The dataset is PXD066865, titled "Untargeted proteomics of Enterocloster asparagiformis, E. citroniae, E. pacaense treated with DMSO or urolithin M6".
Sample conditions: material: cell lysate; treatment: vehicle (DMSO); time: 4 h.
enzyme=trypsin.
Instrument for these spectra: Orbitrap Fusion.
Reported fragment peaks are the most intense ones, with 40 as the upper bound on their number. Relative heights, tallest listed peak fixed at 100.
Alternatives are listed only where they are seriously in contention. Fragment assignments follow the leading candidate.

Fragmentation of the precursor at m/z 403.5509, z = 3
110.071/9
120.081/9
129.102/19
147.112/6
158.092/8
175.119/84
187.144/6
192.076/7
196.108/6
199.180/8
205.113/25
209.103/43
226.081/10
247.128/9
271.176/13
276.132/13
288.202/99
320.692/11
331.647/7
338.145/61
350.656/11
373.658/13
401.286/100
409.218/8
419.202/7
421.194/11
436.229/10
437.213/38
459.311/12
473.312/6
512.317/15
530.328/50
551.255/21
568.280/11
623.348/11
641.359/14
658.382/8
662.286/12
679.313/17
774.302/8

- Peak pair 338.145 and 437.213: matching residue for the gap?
  The spacing of 99.068 matches valine (V), whose residue mass is 99.068.

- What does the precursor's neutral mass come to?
  1207.631 Da, which is the difference m/z − 1.00728 multiplied by 3.

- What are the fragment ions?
  y(1) (175.119), y(2) (288.202), y(3) (401.286), y(4) (530.328), y(5) (658.382), b(2) (209.103), b(3) (338.145), b(4) (437.213), b(5) (551.255), b(5)++ (276.132), b(6) (679.313), y(1)-NH3 (158.092), y(2)-NH3 (271.176), y(4)-H2O (512.317), y(5)-NH3 (641.359), y(5)-H2O++ (320.692), b(4)-H2O (419.202), b(6)-NH3 (662.286), b(6)-NH3++ (331.647), a(4) (409.218), imm. H (110.071)

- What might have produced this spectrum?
  AHEVNQEIIR (99%)

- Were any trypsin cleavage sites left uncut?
  Missed cleavages: none.

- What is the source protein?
  Polyribonucleotide nucleotidyltransferase (pnp, A0ABV2G450, Enterocloster citroniae), residues 206 to 215 (other genes whose proteins hold it: 1).

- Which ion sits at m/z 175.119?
  The m/z 175.119 peak is y(1), meaning the last residue (R), charge 1+.

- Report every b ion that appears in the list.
  b2, b3, b4, b5 and b6.